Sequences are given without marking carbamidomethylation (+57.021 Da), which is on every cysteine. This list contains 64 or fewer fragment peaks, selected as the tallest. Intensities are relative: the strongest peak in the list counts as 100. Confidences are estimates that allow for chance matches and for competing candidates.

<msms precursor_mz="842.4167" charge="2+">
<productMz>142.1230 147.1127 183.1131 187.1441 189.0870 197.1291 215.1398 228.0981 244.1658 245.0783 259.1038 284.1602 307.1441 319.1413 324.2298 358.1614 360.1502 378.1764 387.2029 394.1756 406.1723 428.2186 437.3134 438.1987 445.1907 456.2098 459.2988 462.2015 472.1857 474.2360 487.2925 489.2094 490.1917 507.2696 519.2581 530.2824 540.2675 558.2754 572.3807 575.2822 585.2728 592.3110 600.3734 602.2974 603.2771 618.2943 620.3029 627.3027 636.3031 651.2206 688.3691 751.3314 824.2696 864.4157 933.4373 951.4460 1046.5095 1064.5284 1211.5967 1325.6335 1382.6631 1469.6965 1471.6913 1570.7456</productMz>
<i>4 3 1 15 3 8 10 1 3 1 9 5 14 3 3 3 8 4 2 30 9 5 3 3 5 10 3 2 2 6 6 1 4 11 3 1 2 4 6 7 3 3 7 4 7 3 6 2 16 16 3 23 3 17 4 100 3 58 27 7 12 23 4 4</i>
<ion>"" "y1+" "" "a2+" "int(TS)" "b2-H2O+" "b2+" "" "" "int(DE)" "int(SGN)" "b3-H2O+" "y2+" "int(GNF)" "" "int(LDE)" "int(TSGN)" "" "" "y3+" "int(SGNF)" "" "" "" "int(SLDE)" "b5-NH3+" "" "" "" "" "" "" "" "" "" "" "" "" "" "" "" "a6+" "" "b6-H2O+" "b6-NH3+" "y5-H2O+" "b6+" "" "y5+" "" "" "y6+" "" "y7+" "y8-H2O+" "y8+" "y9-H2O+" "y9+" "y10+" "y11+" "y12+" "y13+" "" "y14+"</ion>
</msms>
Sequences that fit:
* ITSGNFISLDELSCK - 99%
Elemental formula: C72H118N18O26S
Precursor mass error: +0.2 ppm
Bonds covered: 13 of 14
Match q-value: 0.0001
Neutral mass: 1682.819 Da
Residues whose order the peaks leave open: E11-L12

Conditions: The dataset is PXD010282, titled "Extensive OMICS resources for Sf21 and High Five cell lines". The study covers Spodoptera frugiperda and Trichoplusia ni. Sample conditions: strain: High Five; material: cells; extract: tryptic peptides, high pH reversed-phase prefractionated; method: MaxQuant Andromeda peak list, HCD FTMS. Proteins were subjected to digestion with trypsin. The software merged each recognised isotope cluster into one peak at charge 1.